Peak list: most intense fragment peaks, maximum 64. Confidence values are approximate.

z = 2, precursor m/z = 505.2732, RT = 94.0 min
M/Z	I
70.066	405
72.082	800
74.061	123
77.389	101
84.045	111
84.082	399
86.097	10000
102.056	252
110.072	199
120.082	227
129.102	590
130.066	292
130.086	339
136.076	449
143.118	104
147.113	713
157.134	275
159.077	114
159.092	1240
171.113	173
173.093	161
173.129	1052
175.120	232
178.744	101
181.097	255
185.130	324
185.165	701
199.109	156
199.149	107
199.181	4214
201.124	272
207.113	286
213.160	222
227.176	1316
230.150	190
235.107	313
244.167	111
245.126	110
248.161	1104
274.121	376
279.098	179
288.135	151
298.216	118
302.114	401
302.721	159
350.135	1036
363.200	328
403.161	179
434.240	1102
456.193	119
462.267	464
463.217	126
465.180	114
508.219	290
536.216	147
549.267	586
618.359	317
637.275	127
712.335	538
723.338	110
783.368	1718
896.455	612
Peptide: ILAYDWTK
Estimated confidence: firm, 99%
PTMs: none; Elemental formula: C49H72N10O13; Calculated monoisotopic mass: 1008.5280 Da; Precursor error: +3.8 ppm; Protein: NADH dehydrogenase [ubiquinone] 1 alpha subcomplex subunit 10, mitochondrial (nuo-4, Q21233); Residues: 274-281; Species: Caenorhabditis elegans; Precursor neutral mass: 1008.532 Da
Ion assignments: y1 = 147.113, y2 = 248.161, y3 = 434.240, y4 = 549.267, y5 = 712.335, y6 = 783.368, y7 = 896.455, b2 = 227.176, b3 = 298.216, y1-18 = 129.102, y1-17 = 130.086, y2-18 = 230.150, a2 = 199.181, internal LA-28 = 157.134, internal LA = 185.130, internal AY-28 = 207.113, internal AY = 235.107, internal DW-28 = 274.121, internal YD = 279.098, internal WT = 288.135, internal DW = 302.114, internal AYD = 350.135, internal DWT = 403.161, internal LAYD = 463.217, internal YDW = 465.180, internal AYDW = 536.216, immonium T = 74.061, immonium K-17 = 84.082, immonium L/I = 86.097, immonium Y = 136.076, immonium W = 159.092

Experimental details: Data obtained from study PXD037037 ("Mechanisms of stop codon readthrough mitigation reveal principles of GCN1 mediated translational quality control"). Species in the dataset: Caenorhabditis elegans and Homo sapiens. The peptides result from digestion with trypsin. Fragmentation by HCD; spectra measured on Q Exactive HF.